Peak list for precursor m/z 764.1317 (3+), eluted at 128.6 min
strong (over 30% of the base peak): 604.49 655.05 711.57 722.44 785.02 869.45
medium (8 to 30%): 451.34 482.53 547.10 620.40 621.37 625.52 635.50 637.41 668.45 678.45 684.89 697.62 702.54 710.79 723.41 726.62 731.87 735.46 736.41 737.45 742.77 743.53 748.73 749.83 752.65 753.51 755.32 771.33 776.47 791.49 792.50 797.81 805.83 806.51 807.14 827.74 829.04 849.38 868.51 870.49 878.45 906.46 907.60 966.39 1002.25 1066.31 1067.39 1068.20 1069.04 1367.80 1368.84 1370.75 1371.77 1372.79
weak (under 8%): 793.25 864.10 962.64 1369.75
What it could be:
1. [TMTpro]-K[TMTpro]LLEDTLFPSSK[TMTpro] - confident, 99%
PTMs: a TMTpro tag on the N-terminus, a TMTpro tag on K1 and a TMTpro tag on K12
Monoisotopic mass: 2289.3766 Da
Precursor mass error: -1.4 ppm
Order taken from the database: K1-L3
Fragment assignments:
451.34  y1
625.52  y3
722.44  y4
869.45  y5
482.53  b3++
547.10  b4++
604.49  b5++
655.05  b6++
711.57  b7++
785.02  b8++
723.41  y4 isotope
870.49  y5 isotope

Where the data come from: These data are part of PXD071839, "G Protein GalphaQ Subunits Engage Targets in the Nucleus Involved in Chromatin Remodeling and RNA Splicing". In terms of species, the sample is from Homo sapiens. Recorded for this sample: strain: HEK293A; material: cells; extract: streptavidin pulldown of biotinylated proteins; multiplexed conditions: Galphaq(Q209L)-TurboID, Galphaq(wild type)-TurboID, TurboID-CaaX control. Protease used: trypsin. Fragmentation was carried out by CID, with Orbitrap Fusion as the instrument. MS2 resolution: low (0.5 m/z tolerance).